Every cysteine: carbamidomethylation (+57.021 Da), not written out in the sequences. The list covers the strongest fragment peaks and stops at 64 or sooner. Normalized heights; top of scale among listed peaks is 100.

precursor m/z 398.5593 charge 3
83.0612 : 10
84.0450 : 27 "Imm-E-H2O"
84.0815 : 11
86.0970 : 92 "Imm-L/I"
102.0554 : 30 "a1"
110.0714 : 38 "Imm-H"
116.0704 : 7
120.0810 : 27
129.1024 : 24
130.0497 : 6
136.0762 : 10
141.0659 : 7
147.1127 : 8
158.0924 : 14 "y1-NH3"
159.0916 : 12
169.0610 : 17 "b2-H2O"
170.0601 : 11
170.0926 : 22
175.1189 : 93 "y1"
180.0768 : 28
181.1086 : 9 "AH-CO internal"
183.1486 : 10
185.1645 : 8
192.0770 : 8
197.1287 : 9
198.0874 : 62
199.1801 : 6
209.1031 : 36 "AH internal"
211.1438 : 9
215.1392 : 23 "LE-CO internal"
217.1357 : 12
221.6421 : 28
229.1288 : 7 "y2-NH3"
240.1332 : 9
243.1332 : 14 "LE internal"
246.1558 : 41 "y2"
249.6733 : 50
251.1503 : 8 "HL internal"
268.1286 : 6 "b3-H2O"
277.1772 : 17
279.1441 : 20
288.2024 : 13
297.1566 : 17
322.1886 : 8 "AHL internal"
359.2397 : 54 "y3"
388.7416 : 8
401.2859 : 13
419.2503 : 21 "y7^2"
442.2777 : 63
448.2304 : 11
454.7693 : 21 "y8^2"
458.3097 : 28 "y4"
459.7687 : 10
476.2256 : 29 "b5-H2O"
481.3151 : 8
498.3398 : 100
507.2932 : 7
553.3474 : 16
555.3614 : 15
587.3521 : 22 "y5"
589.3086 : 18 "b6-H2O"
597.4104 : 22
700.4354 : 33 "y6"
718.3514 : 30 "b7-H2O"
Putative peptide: EGVAHLEVLAR
Chance of being right: 99%
Calculated mass: 1192.6564 Da; Intensity explained: 49%; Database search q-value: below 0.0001; Organism: Frankia alni; Precursor neutral mass: 1192.656 Da

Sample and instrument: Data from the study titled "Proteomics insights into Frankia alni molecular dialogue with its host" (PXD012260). Species sampled: Frankia alni ACN14a. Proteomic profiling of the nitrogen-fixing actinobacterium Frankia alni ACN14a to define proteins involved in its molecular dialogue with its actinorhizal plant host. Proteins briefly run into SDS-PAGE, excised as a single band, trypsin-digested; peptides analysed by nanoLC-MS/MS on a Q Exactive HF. Cleaved with trypsin.